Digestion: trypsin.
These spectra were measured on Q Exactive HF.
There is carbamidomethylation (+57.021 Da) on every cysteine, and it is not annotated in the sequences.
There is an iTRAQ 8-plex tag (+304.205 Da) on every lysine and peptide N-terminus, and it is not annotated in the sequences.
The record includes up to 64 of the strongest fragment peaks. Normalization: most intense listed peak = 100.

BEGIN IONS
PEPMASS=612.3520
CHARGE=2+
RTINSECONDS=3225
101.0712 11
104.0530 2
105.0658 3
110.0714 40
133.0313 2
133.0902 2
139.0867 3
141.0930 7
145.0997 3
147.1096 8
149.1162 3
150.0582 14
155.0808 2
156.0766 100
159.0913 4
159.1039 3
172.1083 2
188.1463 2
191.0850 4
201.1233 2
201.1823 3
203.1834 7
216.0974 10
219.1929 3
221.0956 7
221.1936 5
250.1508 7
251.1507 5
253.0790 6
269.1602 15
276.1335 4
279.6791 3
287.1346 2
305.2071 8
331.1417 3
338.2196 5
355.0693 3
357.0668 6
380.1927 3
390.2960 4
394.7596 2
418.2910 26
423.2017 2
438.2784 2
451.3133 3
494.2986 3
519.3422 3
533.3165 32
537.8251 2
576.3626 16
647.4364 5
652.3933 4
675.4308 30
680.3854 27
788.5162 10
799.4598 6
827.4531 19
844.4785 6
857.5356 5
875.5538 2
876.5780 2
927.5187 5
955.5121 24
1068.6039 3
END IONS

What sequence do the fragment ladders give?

For the precursor at m/z 612.3520 in charge state 2+, the neutral mass is 1222.689 Da.

We read the b series from the N-terminus, starting from a proton (1.007):
b1 418.2910: +417.2837 = L/I with the terminal +304.21
b2 519.3422: +101.0512 = T
b3 576.3626: +57.0204 = G
b4 675.4308: +99.0682 = V
b5 788.5162: +113.0854 = L/I
b6 875.5538: +87.0376 = S
MH+ minus water minus the last b ion: 330.13 = a gap that this step does not resolve

What the steps support is LTGVLS<330.13>; they leave the rest open. Mass does not tell L from I, so L stands for either.

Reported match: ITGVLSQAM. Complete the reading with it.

330.13: QAM, 330.136 by calculation
Calculated mass 1222.690 Da; observed 1222.689 Da.

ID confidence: 0.99
Peaks accounted for:
150.06,y1+
221.10,y2+
418.29,b1+
519.34,b2+
576.36,b3+
675.43,b4+
788.52,b5+
875.55,b6+
331.14,y3-H2O+
857.54,b6-H2O+
390.30,a1+
647.44,a4+
287.13,internal SQA
101.07,Imm-Q
104.05,Imm-M